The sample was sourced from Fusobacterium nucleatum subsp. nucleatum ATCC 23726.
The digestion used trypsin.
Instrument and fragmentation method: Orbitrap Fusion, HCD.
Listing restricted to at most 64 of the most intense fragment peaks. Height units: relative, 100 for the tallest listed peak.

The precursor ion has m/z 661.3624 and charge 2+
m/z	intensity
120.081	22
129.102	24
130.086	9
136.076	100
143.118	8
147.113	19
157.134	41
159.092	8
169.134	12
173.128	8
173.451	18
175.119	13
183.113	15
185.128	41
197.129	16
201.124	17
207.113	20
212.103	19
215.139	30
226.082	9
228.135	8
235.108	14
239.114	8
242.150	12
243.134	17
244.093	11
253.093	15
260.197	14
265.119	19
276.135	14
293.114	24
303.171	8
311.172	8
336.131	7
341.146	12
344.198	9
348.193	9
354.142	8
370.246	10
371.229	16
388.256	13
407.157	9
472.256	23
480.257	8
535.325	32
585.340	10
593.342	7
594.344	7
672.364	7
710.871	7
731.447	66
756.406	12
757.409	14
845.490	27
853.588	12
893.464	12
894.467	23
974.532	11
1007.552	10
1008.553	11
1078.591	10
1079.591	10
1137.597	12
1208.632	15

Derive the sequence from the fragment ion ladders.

The 2+ precursor at m/z 661.3624 corresponds to a neutral mass of 1320.710 Da.

The y-ion series, read from the C-terminus, with a start of 19.018 (water plus a proton):
y1 147.113: +128.095 = K
y2 260.197: +113.084 = L/I
y3 388.256: +128.059 = Q
y4 535.325: +147.069 = F
y6 731.447: +196.122 = a gap, perhaps P + V
y7 845.490: +114.043 = N
y8 974.532: +129.042 = E
y9 1137.597: +163.065 = Y
y10 1208.632: +71.035 = A
MH+ exceeds the last y ion by 113.09, corresponding to L/I

b-ion series, N-terminus onward, starting at 1.007 (a proton):
b2 185.128: +184.121 = a gap, perhaps A + L/I
b3 348.193: +163.065 = Y

That gives LAYEN(196.122 Da)FQLK; these steps do not settle the rest. Mass does not tell L from I, so L stands for either.

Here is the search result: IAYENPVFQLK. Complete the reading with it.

- PV: calculated 196.121, observed 196.122
Total: 1320.708 Da calculated, 1320.710 Da from the precursor.

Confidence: confident, 99%
Fragment annotation: 120.081 F immonium, 129.102 y1-18, 130.086 y1-17, 136.076 Y immonium, 147.113 y1, 157.134 a2, 169.134 int(PV-28), 185.128 b2, 197.129 int(PV), 207.113 int(AY-28), 212.103 int(NP), 226.082 int(EN-18), 235.108 int(AY), 242.150 int(QL), 244.093 int(EN), 260.197 y2, 265.119 int(YE-28), 276.135 int(FQ), 293.114 int(YE), 311.172 int(NPV), 341.146 int(ENP), 344.198 int(PVF), 348.193 b3, 370.246 y3-18, 371.229 y3-17, 388.256 y3, 407.157 int(YEN), 472.256 int(PVFQ), 535.325 y4, 585.340 int(PVFQL), 731.447 y6, 845.490 y7, 974.532 y8, 1137.597 y9, 1208.632 y10